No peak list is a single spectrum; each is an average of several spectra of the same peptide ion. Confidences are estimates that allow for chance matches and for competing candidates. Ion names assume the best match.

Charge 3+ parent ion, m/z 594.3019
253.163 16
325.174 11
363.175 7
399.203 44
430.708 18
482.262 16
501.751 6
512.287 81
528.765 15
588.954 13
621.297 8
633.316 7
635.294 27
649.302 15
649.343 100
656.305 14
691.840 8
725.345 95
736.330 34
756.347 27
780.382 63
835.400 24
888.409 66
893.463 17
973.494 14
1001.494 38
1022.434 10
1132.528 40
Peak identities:
399.203: y3 +SHR
512.287: y4 +I
649.343: y5 +H
325.174: y5²⁺
780.382: y6 +M
893.463: y7 +L
528.765: y8²⁺ +Y
756.347: y12²⁺
482.262: b4
725.345: b6 +QD
363.175: b6²⁺
888.409: b7 +Y
1001.494: b8 +L
1132.528: b9 +M
635.294: b10²⁺ +H
691.840: b11²⁺ +I
253.163: b2-NH3
973.494: a8
Best candidate: LRPDQDYLMHISHR, probability 0.99
Theoretical neutral mass: 1779.8839 Da; Intensity explained: 82%; Cleavages seen: 8 of 13; Source protein: Sucrose-phosphate synthase (SPS, P31927); Order not fixed by the main ion series: L1-R2, P3-D4, Q5-D6, S12-R14

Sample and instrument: Organism: Zea mays. Fragmentation used: CID.